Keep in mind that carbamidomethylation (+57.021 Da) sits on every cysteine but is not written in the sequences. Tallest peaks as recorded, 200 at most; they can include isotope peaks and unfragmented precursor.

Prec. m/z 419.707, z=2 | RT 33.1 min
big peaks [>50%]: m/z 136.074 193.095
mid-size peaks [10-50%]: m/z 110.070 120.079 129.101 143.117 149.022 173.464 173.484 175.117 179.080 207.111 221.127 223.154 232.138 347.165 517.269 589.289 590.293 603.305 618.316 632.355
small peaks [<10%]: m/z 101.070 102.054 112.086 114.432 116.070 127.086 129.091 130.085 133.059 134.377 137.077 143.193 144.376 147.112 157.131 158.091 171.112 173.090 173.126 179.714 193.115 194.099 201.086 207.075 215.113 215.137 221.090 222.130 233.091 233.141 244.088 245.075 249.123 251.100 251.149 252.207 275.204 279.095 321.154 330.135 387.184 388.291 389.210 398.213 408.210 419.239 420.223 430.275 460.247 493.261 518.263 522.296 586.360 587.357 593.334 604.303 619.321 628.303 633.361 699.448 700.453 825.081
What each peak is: Y immonium = 136.07 | a2 = 193.10 | y2 = 232.14 | y6 = 618.32 | y1 = 175.12 | y5 = 517.27 | y3 = 347.17 | int GL-CO = 143.12 | y4 = 460.25 | y1-NH3 = 158.09 | b2 = 221.09 | y6 M+1 = 619.32 | a2 M+1 = 194.10 | int TGLD = 387.18 | y2-NH3 = 215.11 | Y immonium M+1 = 137.08 | y3-NH3 = 330.14 | y2 M+1 = 233.14 | R-NH3 immonium = 112.09 | int GL = 171.11
Candidate: GYTGLDGR
Estimated confidence: confident
PTMs: none
Formula: C35H55N11O13
Explained intensity: 45%
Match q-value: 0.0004
Residues the ladder does not order: G1-Y2

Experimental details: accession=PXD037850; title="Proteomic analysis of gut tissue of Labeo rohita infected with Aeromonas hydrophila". The biological material was derived from Labeo rohita. enzyme=trypsin. These are HCD spectra acquired on Orbitrap Fusion.